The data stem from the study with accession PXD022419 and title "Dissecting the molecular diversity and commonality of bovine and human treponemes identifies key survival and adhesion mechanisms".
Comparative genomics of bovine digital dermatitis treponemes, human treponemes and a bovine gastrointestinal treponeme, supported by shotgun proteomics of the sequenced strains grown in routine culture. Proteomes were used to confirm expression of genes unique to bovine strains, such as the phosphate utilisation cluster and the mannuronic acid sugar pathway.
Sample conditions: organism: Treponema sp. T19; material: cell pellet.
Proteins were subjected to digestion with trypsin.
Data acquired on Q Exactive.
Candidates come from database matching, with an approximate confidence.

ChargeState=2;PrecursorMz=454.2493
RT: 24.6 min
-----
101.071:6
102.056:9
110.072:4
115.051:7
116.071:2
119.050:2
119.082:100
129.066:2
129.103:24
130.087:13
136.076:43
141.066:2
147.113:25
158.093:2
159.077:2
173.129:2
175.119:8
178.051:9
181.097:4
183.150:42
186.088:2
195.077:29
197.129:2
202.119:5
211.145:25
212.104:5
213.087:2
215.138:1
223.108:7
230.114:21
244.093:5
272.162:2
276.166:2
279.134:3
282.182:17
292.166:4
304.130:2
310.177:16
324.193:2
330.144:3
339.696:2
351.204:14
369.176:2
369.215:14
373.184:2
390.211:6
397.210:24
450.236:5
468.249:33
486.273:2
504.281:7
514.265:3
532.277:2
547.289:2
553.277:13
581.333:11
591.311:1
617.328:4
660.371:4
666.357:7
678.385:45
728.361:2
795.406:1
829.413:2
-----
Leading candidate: TQPIASYK [very strong, 99%]
Mods: none
Monoisotopic mass: 906.4811 Da
Mass error: +3.3 ppm
Marked peaks:
mz,ion
147.113,y1+
310.177,y2+
397.210,y3+
468.249,y4+
581.333,y5+
678.385,y6+
339.696,y6++
230.114,b2+
129.103,y1-H2O+
130.087,y1-NH3+
292.166,y2-H2O+
450.236,y4-H2O+
660.371,y6-H2O+
212.104,b2-H2O+
213.087,b2-NH3+
202.119,a2+
272.162,IAS internal
282.182,PIA internal
369.215,PIAS internal
532.277,PIASY internal
101.071,Imm-Q
136.076,Imm-Y